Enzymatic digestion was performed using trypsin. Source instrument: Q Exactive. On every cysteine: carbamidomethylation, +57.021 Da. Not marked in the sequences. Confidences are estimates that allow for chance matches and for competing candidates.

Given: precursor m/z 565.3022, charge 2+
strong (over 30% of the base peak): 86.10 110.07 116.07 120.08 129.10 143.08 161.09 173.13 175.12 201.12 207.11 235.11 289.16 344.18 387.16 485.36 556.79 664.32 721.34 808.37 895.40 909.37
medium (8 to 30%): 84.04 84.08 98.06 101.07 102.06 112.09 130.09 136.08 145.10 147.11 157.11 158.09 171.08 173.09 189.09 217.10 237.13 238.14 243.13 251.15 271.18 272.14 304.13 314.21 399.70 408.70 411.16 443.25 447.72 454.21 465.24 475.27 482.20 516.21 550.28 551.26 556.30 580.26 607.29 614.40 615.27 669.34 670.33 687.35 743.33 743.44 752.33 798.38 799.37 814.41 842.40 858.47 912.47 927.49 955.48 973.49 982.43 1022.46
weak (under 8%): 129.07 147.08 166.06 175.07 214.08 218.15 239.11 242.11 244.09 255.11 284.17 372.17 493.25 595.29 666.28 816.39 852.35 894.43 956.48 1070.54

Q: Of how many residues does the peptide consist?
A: It has 9 residues.

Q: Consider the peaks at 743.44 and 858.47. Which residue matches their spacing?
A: Gap 115.03: aspartate (D), residue mass 115.03.

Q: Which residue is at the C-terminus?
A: R = arginine.

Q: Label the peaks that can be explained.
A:
ion	m/z
y(1) +R	175.12
y(5)	614.40
y(6) +E	743.44
y(7) +D	858.47
y(8) +D	973.49
b(2) +RD	272.14
b(3) +D	387.16
b(4) +E	516.21
b(5) +V	615.27
b(6) +Q	743.33
b(6)++	372.17
b(7) +V	842.40
b(8) +I	955.48
y(1)-H2O	157.11
y(1)-NH3	158.09
y(2)-NH3	271.18
y(8)-NH3	956.48
b(2)-NH3	255.11
a(7)	814.41
a(8)	927.49
precursor-H2O++	556.30
precursor-NH3++	556.79
immonium E-H2O	84.04
immonium L/I	86.10
immonium Q	101.07
immonium E	102.06
immonium R-NH3	112.09

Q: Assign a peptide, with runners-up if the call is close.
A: RDDEVQVIR - almost certain

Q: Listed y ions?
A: y1, y5, y6, y7 and y8.